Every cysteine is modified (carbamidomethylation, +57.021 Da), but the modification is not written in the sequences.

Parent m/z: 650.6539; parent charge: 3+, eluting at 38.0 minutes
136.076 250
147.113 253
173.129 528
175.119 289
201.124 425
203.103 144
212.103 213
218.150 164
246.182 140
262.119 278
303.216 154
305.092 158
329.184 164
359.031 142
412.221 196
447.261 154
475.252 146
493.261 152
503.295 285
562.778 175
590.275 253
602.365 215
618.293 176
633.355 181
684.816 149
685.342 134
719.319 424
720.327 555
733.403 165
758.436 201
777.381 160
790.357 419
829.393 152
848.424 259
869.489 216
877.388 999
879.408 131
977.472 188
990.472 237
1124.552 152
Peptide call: SIQTICSGLLSAEDQEAK
Confidence: 99%
Modified residues: only the fixed ones
Chemical formula: C80H136N22O32S
Explained intensity: 46%
Cleavages seen: 10 of 17
Species: Mus musculus
Precursor neutral mass: 1948.940 Da
Order not fixed by the main ion series: S1-I2, T4-L9, Q15-E16
Ion assignments:
136.076 250 unknown
147.113 253 y1
173.129 528 a2
175.119 289 unknown
201.124 425 b2
203.103 144 unknown
212.103 213 unknown
218.150 164 y2
246.182 140 unknown
262.119 278 unknown
303.216 154 unknown
305.092 158 internal CSG
329.184 164 b3
359.031 142 unknown
412.221 196 b4-H2O
447.261 154 unknown
475.252 146 y4
493.261 152 unknown
503.295 285 unknown
562.778 175 unknown
590.275 253 y5
602.365 215 unknown
618.293 176 unknown
633.355 181 unknown
684.816 149 unknown
685.342 134 unknown
719.319 424 y6
720.327 555 unknown
733.403 165 unknown
758.436 201 unknown
777.381 160 unknown
790.357 419 y7
829.393 152 b8-H2O
848.424 259 unknown
869.489 216 unknown
877.388 999 y8
879.408 131 unknown
977.472 188 unknown
990.472 237 y9
1124.552 152 unknown

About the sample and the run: organism=Mus musculus. The digesting enzyme was trypsin. The mass spectrometer used was Q Exactive, with HCD as the fragmentation method.